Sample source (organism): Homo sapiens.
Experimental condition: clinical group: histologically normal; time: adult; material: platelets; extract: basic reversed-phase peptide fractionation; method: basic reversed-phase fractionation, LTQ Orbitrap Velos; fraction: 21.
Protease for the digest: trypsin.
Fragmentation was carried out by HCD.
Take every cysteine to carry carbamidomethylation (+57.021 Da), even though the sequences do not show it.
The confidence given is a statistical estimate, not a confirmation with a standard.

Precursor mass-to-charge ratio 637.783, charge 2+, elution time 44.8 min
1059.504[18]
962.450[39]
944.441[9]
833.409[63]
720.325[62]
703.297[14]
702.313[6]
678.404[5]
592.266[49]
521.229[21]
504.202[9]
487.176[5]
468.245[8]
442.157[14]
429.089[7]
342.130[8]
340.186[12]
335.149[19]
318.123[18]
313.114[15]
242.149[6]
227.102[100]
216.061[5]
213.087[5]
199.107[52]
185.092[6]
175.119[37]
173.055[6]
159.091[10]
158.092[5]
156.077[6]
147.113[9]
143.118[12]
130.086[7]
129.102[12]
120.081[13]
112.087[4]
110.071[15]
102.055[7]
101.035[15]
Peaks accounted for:
y1	175.119
y2	335.149
y3	521.229
y4	592.266
y5	720.325
y6	833.409
y7	962.450
y8	1059.504
b1	101.035
b2	216.061
b3	313.114
b4	442.157
y1-NH3	158.092
y2-NH3	318.123
y3-NH3	504.202
y5-NH3	703.297
y7-H2O	944.441
int DP-CO	185.092
int PE-CO	199.107
int DP	213.087
int PE	227.102
int LQ	242.149
int PEL	340.186
int DPE	342.130
int PELQ	468.245
immonium E	102.055
immonium R-NH3	112.087
immonium W	159.091
Likeliest peptide: [Carbamyl]-GDPELQAWCR 99%
Modified residues: carbamylation on the N-terminus
Monoisotopic mass: 1273.5510 Da
Protein match: Polyunsaturated fatty acid lipoxygenase ALOX12 (ALOX12, P18054)
Species: Homo sapiens
Neutral mass: 1273.551 Da
Order not shown by the fragments: none